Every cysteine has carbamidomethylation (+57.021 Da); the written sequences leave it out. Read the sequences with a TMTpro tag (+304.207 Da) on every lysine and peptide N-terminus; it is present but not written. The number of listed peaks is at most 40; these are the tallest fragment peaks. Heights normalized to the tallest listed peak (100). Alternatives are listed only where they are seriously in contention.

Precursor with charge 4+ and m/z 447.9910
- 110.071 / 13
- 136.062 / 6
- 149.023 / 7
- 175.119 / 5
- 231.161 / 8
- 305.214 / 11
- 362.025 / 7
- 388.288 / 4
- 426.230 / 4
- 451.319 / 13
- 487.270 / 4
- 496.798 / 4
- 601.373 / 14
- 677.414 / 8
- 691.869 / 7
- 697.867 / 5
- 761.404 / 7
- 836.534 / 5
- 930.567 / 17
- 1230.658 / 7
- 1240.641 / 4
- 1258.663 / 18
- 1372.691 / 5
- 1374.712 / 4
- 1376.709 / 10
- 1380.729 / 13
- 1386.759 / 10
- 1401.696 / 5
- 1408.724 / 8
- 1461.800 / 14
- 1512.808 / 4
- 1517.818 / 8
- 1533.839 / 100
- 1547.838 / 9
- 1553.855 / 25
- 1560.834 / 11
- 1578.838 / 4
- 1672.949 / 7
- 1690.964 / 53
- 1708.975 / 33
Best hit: RAS(+79.97)CPRPEK
ID confidence: very strong
Theoretical neutral mass: 1787.9363 Da
Precursor error: -0.8 ppm
Bonds covered: 4 of 8
Stretches of unproven order: A2-C4, P5-R6, P7-E8
Labelled peaks: 930.57 y5; 601.37 b3-H3PO4; 451.32 y1; 305.21 intact tag; 231.16 b1 2+; 677.41 y3; 761.40 b4-H3PO4; 1230.66 y8-H3PO4; 1240.64 b8-H3PO4

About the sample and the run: Species of origin: Rattus norvegicus. Experimental condition: material: hippocampus; time: young adult (8 weeks old at start); extract: phosphopeptide enrichment; tmt mix: ethanol gavage and water gavage rats; fraction: 3. The proteins were cleaved with trypsin. For these measurements the instrument was Q Exactive HF.